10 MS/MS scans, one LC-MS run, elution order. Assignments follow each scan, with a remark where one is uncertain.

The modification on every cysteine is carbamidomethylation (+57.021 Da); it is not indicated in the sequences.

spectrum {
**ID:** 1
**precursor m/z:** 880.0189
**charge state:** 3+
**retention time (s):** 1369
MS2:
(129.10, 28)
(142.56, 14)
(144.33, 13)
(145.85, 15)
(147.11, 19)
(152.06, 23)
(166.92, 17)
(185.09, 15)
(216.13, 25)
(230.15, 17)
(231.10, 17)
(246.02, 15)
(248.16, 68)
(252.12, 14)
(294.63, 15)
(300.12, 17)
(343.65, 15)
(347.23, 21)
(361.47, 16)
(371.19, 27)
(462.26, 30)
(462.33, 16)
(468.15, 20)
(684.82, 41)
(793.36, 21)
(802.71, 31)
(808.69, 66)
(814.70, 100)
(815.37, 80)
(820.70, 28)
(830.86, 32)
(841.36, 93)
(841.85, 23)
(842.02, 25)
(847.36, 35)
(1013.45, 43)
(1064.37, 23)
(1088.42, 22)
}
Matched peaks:
248.16 y2+
684.82 y12-H3PO4++
847.36 parent-H3PO4+++
462.26 y4+
129.10 y1-H2O+
841.85 y14++
347.23 y3+
147.11 y1+
231.10 b2+
300.12 b3-H3PO4+
230.15 y2-H2O+
Candidate: ETS(+79.97)VSKEDTDHEEKAS(+79.97)NEDVTK - uncertain / ETSVS(+79.97)KEDTDHEEKAS(+79.97)NEDVTK - uncertain / ET(+79.97)SVSKEDTDHEEKAS(+79.97)NEDVTK - outside chance
The doubt is over which residue is modified.

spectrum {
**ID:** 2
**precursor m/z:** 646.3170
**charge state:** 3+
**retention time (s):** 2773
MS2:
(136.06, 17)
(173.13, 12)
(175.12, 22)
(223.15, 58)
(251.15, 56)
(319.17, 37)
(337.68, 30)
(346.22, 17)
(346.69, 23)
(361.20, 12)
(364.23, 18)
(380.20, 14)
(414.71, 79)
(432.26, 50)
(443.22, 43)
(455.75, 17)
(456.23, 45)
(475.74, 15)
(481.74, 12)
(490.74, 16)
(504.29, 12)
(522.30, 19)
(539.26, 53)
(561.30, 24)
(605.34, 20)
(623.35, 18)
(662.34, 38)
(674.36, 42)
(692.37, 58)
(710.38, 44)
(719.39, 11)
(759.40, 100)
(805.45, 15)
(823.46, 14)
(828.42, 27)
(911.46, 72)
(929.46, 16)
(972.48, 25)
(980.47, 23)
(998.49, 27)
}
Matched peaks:
759.40 y7+
414.71 y8-H3PO4++
223.15 a2+
692.37 b7-H2O+
251.15 b2+
432.26 y4+
710.38 b7+
662.34 y6+
319.17 y3+
828.42 y8-H3PO4+
561.30 y5+
346.69 b7-H2O++
175.12 y1+
605.34 b6-H2O+
522.30 b5+
364.23 b3+
623.35 b6+
346.22 b3-H2O+
455.75 b9++
929.46 y9-H3PO4+
805.45 b8-H2O+
823.46 b8+
380.20 y7++
504.29 b5-H2O+
Candidate: HIISATSLSTS(+79.97)PTELGSR - secure
Elemental formula: C78H134N23O32P
Theoretical neutral mass: 1935.9303 Da

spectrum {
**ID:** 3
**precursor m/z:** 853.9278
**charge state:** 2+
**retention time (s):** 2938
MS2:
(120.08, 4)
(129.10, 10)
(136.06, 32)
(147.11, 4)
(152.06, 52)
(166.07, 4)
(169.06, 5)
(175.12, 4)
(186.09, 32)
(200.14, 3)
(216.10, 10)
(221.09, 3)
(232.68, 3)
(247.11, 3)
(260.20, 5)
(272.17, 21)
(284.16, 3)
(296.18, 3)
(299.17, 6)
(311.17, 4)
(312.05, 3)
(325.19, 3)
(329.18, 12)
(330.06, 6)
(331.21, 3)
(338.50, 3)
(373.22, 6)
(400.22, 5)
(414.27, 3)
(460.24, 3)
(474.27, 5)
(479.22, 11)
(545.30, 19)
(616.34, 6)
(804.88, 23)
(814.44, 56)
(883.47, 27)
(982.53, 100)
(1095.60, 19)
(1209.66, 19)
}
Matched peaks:
982.53 y10-H3PO4+
814.44 y8+
186.09 b2+
883.47 y9-H3PO4+
272.17 y2+
1095.60 y11-H3PO4+
545.30 y5+
1209.66 y12-H3PO4+
329.18 int(LTN)
216.10 int(TN)
299.17 b3+
616.34 y6+
373.22 y3+
400.22 b4+
474.27 y4+
169.06 b2-NH3+
175.12 y1+
311.17 int(LTN-H2O)
Candidate: GQLTNIVS(+79.97)PTAATTPR - secure
Elemental formula: C69H120N21O27P
Theoretical neutral mass: 1705.8400 Da

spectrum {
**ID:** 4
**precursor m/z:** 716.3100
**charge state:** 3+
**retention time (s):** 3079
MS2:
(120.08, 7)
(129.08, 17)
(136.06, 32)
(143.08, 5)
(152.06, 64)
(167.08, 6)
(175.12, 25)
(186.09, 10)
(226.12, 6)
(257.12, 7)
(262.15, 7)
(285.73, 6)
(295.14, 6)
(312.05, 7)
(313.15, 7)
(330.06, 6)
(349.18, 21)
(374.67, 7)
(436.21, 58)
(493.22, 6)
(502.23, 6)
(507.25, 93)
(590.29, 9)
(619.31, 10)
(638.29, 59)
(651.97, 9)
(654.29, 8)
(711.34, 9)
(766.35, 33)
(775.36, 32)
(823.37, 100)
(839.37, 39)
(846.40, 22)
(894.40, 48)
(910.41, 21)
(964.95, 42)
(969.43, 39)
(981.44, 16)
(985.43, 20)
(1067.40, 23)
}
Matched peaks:
823.37 y8+
507.25 y5+
638.29 y6+
436.21 y4+
894.40 y9+
766.35 y7+
175.12 y1+
349.18 y3+
985.43 b9-H3PO4+
186.09 int(GQ)
262.15 y2+
374.67 y7-H2O++
313.15 int(SPQ)
257.12 int(AGQ)
226.12 int(PQ)
295.14 int(SPQ-H2O)
502.23 b5-H3PO4+
143.08 int(AA)
Candidate: AM(+15.99)T(+79.97)LSPQEEVAAGQMASSSR - probable / AMTLS(+79.97)PQEEVAAGQM(+15.99)ASSSR - outside chance
The doubt is over which residue is modified.
Elemental formula: C82H140N25O36PS2
Theoretical neutral mass: 2145.9072 Da

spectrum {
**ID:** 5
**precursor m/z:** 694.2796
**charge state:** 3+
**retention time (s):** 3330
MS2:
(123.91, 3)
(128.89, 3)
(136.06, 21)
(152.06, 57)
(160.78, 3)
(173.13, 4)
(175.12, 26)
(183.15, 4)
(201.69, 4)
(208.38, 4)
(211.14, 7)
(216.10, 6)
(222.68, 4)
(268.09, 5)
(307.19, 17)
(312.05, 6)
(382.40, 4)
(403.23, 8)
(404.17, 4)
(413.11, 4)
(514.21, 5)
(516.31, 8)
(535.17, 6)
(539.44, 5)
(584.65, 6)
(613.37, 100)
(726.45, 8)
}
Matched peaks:
613.37 y5+
175.12 y1+
307.19 y5++
726.45 y6+
516.31 y4+
403.23 y3+
211.14 int(LP)
535.17 b9-H3PO4++
216.10 b2+
183.15 int(LP-CO)
Candidate: SQS(+79.97)SHS(+79.97)YDDSTLPLIDR - outside chance / SQS(+79.97)S(+79.97)HSYDDSTLPLIDR - outside chance / SQSS(+79.97)HS(+79.97)YDDSTLPLIDR - outside chance / SQS(+79.97)SHSY(+79.97)DDSTLPLIDR - outside chance
The doubt is over which residue is modified.

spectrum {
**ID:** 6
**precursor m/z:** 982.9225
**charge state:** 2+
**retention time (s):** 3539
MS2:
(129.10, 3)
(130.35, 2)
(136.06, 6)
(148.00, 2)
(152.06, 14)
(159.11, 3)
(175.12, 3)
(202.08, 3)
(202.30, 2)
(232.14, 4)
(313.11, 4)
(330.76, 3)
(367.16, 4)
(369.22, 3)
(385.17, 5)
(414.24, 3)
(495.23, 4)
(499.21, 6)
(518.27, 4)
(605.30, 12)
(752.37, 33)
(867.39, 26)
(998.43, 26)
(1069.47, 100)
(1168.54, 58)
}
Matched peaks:
1069.47 y10+
1168.54 y11+
752.37 y7+
998.43 y9+
867.39 y8+
605.30 y6+
499.21 b5-H3PO4+
385.17 b4-H3PO4+
518.27 y5+
232.14 y2+
175.12 y1+
159.11 a2+
Candidate: SVS(+79.97)ENSLVAMDFSGQTGR - uncertain / S(+79.97)VSENSLVAMDFSGQTGR - uncertain / SVSENS(+79.97)LVAMDFSGQTGR - outside chance
The doubt is over which residue is modified.

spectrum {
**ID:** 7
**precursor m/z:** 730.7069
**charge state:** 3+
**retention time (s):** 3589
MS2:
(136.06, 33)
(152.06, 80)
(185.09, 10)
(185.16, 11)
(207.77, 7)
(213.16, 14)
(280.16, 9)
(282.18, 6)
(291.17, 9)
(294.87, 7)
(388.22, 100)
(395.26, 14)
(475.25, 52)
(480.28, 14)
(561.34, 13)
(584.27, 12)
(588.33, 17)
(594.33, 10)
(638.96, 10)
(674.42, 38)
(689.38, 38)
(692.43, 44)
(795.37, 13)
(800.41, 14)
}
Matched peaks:
388.22 y4+
475.25 y5+
692.43 b7-H3PO4+
689.38 y7+
588.33 y6+
800.41 y8-NH3+
395.26 b4-H3PO4+
213.16 b2+
584.27 int(PSVGQD)
185.16 a2+
185.09 int(PS)
291.17 y3+
Candidate: VLLS(+79.97)PSIPSVGQDQTLSPGSK - favoured / VLLSPSIPS(+79.97)VGQDQTLSPGSK - outside chance / VLLSPS(+79.97)IPSVGQDQTLSPGSK - outside chance
The doubt is over which residue is modified.

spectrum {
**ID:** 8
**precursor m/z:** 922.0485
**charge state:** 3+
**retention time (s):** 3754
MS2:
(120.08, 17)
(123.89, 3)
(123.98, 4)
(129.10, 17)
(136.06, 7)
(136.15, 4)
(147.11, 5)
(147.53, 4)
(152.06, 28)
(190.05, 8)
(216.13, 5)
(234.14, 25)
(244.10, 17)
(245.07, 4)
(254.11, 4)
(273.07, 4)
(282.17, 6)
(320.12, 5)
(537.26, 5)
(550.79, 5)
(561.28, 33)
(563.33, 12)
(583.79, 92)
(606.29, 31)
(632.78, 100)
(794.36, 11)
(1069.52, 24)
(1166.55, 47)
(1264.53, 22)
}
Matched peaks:
632.78 y11++
583.79 y11-H3PO4++
1166.55 y11-H3PO4+
561.28 y5+
234.14 y2+
1069.52 y10-H3PO4+
1264.53 y11+
120.08 immonium F
129.10 y1-H2O+
320.12 int(FGD)
147.11 y1+
537.26 int(PPDLN)
216.13 a3+
Candidate: SGVDQM(+15.99)DLFGDMSTPPDLNS(+79.97)PTESK - outside chance / SGVDQMDLFGDM(+15.99)STPPDLNS(+79.97)PTESK - outside chance
The doubt is over which residue is modified.

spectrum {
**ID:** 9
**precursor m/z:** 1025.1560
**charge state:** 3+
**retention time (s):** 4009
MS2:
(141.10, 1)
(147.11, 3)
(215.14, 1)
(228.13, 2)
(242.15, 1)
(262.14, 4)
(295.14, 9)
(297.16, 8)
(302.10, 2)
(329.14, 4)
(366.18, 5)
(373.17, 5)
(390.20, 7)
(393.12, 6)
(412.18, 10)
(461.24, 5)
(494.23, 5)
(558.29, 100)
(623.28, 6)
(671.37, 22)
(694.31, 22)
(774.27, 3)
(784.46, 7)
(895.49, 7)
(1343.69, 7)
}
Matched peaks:
558.29 y5+
694.31 b7-H3PO4+
671.37 y6+
412.18 int(PAQD)
295.14 b3-H3PO4+
297.16 int(PQA)
784.46 y7+
1343.69 y12+
390.20 y3+
895.49 y8-NH3+
393.12 b3+
623.28 b6-H3PO4+
366.18 b4-H3PO4+
461.24 y4+
373.17 y3-NH3+
494.23 b5-H3PO4+
262.14 y2+
329.14 int(AQE)
147.11 y1+
302.10 int(DEG)
228.13 int(NI)
215.14 int(LT)
242.15 int(IQ)
Candidate: S(+79.97)PQAQEAPVNIDEGLTGCTIQLLPAQDK - probable
Elemental formula: C127H210N35O49PS
Theoretical neutral mass: 3072.4475 Da

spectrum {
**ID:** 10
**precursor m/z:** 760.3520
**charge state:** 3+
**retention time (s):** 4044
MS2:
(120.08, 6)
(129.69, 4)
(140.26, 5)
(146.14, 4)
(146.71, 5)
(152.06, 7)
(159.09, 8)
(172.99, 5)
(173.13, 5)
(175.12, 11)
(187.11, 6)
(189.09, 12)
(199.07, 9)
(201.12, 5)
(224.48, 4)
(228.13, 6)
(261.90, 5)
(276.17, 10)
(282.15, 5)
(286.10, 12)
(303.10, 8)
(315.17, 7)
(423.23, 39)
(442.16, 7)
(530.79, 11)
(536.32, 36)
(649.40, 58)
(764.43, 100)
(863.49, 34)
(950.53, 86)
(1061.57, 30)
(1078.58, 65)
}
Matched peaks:
764.43 y6+
950.53 y8+
1078.58 y9+
649.40 y5+
423.23 y3+
536.32 y4+
863.49 y7+
1061.57 y9-NH3+
286.10 b3-H2O+
189.09 a2+
530.79 y9-H2O++
175.12 y1+
276.17 y2+
199.07 b2-H2O+
315.17 int(VQS)
120.08 immonium F
187.11 int(SV)
228.13 int(VQ)
201.12 int(TV)
173.13 int(TV-CO)
Candidate: DTSSS(+79.97)PTTGSTVQSVDLIFTR - uncertain / DTSSSPTTGS(+79.97)TVQSVDLIFTR - outside chance / DT(+79.97)SSSPTTGSTVQSVDLIFTR - outside chance / DTSS(+79.97)SPTTGSTVQSVDLIFTR - outside chance
The doubt is over which residue is modified.

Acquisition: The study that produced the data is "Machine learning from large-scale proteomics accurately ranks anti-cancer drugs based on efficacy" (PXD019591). The sample derives from Homo sapiens. Sample conditions: material: cancer cell line. Cleavage enzyme: trypsin. Mass spectrometer: Q Exactive Plus.